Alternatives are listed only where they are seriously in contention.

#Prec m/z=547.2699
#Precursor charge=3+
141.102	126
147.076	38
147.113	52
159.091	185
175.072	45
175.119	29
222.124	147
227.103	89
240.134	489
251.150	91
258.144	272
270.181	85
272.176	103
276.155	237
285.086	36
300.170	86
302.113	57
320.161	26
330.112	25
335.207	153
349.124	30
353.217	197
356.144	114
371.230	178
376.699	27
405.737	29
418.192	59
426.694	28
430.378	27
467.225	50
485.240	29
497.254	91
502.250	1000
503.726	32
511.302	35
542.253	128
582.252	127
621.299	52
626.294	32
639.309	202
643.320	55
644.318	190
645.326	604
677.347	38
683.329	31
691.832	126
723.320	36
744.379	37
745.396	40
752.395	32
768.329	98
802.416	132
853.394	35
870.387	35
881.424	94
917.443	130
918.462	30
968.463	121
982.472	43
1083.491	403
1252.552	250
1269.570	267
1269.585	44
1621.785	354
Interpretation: EKLWDSELHPEEK (near certain, 99%)
Mods: none | Precursor error: -0.7 ppm | Intensity explained: 62% | Source protein: Serine/threonine-protein kinase/endoribonuclease IRE2 (ERN2, Q76MJ5) | Location: 408-420 | Organism: Homo sapiens | Observed mass: 1638.788 Da | Stretches of unproven order: E1-K2, P10-E11
Fragment ions:
- 147.113: y1
- 276.155: y2
- 502.250: y4
- 639.309: y5
- 320.161: y5^2
- 752.395: y6
- 376.699: y6^2
- 881.424: y7
- 968.463: y8
- 1083.491: y9
- 542.253: y9^2
- 1269.570: y10
- 691.832: y11^2
- 258.144: b2
- 371.230: b3
- 621.299: y5-18
- 1252.552: y10-17
- 626.294: y10-18^2
- 683.329: y11-17^2
- 240.134: b2-18
- 353.217: b3-18
- 870.387: b7-18
- 227.103: internal PE
- 251.150: internal LH
- 272.176: internal LW-28
- 300.170: internal LW
- 302.113: internal WD
- 356.144: internal PEE
- 467.225: internal SELH
- 159.091: imm. W

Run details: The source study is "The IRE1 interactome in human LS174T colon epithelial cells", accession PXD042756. Material from Homo sapiens was analysed. Sample details: strain: LS174T; material: colon epithelial cell line. Peptides were produced with trypsin as the protease. MS used: Q Exactive. Multiply charged fragments may be listed at their singly charged m/z, since the data were charge-deconvoluted.